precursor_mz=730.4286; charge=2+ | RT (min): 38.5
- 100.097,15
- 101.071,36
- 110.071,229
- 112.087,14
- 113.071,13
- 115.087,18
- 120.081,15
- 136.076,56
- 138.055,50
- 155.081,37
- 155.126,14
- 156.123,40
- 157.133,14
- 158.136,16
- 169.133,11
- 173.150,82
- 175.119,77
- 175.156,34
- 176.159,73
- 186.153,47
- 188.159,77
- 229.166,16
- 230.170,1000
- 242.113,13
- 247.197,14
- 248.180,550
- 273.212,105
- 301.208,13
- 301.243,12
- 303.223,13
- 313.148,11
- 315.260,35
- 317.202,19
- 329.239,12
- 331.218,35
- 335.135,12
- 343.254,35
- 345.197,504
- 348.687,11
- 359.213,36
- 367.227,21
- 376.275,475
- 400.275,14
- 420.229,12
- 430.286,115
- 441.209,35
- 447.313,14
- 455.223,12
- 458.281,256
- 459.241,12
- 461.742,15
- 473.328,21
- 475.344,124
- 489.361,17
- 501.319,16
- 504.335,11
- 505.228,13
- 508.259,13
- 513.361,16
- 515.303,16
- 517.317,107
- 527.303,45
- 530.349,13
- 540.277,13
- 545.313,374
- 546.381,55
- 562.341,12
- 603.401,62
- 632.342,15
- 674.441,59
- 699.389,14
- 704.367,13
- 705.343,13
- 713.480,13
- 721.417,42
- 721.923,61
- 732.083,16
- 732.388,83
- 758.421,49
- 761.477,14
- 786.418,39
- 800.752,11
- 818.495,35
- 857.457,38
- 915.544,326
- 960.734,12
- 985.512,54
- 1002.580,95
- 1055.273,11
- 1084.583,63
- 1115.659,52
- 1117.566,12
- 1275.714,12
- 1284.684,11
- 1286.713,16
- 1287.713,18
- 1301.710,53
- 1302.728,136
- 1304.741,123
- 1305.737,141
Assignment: [+229.1629]-DLSPGSAQVK[+229.1629] [99%]
Modified residues: a TMT 6/10/11-plex tag on the N-terminus and a TMT 6/10/11-plex tag on K10; Chemical formula: C58[13C]8H112N14[15N]2O20; Mass error: -1.5 ppm; Intensity explained: 60%; Bond coverage: 9 of 9; Protein match: Hemoglobin subunit alpha-B (LOC109201896, A0A669CYL7); Observed mass: 1458.843 Da; Cleavage: one end was not made by the enzyme; Residues whose order the peaks leave open: none
Labelled peaks:
- imm. Q, 101.071
- int(PG), 155.081
- whole tag, 230.170
- int(SPG), 242.113
- int(PGSA), 313.148
- a1, 317.202
- b1, 345.197
- y1, 376.275
- a2, 430.286
- int(PGSAQ), 441.209
- b2, 458.281
- y2, 475.344
- a3, 517.317
- b3-H2O, 527.303
- int(PGSAQV), 540.277
- b3, 545.313
- y3, 603.401
- y4, 674.441
- b5, 699.389
- precursor-H2O(2+), 721.417
- precursor-NH3(2+), 721.923
- a6, 758.421
- y5, 761.477
- b6, 786.418
- y6, 818.495
- b7, 857.457
- y7, 915.544
- b8, 985.512
- y8, 1002.580
- b9, 1084.583
- y9, 1115.659

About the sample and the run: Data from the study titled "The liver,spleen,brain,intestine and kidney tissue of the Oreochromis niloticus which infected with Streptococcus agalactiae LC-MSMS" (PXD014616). The sample derives from Oreochromis niloticus niloticus. Sample details: fraction: 10. Protease for the digest: trypsin. The spectra come from Q Exactive, and fragmentation was by HCD.